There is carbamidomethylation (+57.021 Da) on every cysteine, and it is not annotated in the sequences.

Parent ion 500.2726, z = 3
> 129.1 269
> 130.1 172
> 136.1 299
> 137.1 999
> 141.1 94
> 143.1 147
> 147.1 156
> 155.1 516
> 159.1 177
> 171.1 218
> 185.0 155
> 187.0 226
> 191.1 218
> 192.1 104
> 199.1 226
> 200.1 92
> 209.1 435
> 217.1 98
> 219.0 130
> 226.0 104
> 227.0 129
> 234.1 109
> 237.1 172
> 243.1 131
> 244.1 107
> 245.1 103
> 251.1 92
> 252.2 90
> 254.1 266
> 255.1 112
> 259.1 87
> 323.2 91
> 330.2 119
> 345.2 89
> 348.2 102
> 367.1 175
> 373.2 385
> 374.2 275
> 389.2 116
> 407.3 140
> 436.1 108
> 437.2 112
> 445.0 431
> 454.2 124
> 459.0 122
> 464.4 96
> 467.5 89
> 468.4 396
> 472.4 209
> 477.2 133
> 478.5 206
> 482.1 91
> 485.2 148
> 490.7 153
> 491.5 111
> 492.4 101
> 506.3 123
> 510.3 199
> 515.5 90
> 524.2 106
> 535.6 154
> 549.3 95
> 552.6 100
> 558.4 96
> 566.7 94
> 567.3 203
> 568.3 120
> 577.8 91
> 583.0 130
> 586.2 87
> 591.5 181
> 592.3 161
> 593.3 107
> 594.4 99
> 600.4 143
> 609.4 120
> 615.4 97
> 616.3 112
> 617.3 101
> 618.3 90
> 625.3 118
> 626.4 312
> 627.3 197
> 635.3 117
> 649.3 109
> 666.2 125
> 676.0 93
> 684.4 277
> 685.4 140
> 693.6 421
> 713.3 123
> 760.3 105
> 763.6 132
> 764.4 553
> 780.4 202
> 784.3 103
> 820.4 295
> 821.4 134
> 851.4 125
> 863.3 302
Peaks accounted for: 137.1 (y(1)-H2O) | 143.1 (a(2)) | 155.1 (y(1)) | 171.1 (b(2)) | 237.1 (y(2)-NH3) | 254.1 (y(2)) | 437.2 (b(8) 2+) | 600.4 (y(10) 2+) | 626.4 (y(5)) | 693.6 (y(12) 2+) | 820.4 (y(7)) | 821.4 (y(7) isotope)
Sequence: LGEENK[Label:13C(6)15N(2)]GHQMLVK[Label:13C(6)15N(2)]
How sure: 99%
PTMs: a heavy SILAC label on K6 and a heavy SILAC label on K13; Theoretical neutral mass: 1497.7944 Da; Explained intensity: 22%; Protein's organism: Homo sapiens; Residues the ladder does not order: E4-K6, G7-H8, Q9-L11

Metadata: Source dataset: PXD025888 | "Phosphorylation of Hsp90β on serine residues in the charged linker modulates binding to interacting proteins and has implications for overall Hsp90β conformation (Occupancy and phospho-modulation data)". The sample under study is from Homo sapiens. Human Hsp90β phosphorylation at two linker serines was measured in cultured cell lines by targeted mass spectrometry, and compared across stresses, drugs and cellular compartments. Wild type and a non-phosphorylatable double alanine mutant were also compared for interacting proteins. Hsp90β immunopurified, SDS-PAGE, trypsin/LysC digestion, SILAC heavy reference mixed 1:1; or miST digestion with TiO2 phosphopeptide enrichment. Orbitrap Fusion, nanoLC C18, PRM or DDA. Mass spectrometer used: Orbitrap Fusion. Low-resolution MS/MS; allow 0.5 m/z on fragment masses.